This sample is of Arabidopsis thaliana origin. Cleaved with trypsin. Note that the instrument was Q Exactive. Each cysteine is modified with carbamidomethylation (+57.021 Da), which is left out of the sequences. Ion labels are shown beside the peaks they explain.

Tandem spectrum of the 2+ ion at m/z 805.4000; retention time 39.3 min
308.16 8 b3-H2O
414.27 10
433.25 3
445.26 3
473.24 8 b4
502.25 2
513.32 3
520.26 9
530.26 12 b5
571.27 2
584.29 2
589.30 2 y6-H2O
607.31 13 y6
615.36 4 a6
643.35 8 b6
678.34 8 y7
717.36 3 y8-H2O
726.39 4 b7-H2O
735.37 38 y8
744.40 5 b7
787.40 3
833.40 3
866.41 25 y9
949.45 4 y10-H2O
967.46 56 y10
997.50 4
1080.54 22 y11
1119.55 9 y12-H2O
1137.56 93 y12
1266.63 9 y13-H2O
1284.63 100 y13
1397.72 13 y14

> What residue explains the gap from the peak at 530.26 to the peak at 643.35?
A gap of 113.09 fits leucine or isoleucine (L/I), residue mass 113.08.

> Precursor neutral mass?
1608.785 Da, which is the difference m/z − 1.00728 multiplied by 2.

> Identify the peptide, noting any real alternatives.
DPIFGLTMGASSQASK (prob. 0.99)